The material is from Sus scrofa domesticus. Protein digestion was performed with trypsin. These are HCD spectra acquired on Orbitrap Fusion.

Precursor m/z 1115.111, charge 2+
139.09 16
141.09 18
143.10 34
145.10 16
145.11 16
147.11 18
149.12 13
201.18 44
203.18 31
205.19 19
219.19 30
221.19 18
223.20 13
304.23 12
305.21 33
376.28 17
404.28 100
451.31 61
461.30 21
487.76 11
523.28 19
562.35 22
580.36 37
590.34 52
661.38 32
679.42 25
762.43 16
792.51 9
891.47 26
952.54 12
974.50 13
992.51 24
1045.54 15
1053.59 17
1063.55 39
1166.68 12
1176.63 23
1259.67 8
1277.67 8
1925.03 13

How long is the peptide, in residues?
Number of residues: 15.

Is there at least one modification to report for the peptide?
Yes, the peptide carries an iTRAQ 8-plex tag on the N-terminus, carbamidomethylation on C11 and an iTRAQ 8-plex tag on K15.

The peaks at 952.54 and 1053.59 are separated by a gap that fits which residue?
Delta = 101.05; match: threonine (T) (residue mass 101.05).

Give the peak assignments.
y1: 451.31
y2: 580.36
y3: 679.42
y4: 792.51
y5: 952.54
y6: 1053.59
y7: 1166.68
b1: 404.28
b2: 461.30
b3: 590.34
b4: 661.38
b5: 762.43
b6: 891.47
b7: 992.51
b8: 1063.55
b9: 1176.63
b10: 1277.67
b7-H2O: 974.50
b8-H2O: 1045.54
b10-H2O: 1259.67
a1: 376.28
a3: 562.35
intact tag: 305.21

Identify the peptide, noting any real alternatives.
(+304.21)-VGEATETALTC(+57.02)LVEK(+304.21)
Confidence: confident, 99%

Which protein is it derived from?
Sarcoplasmic/endoplasmic reticulum calcium ATPase 2 (ATP2A2, P11607), residues 437 to 451 (other genes whose proteins hold it: 9).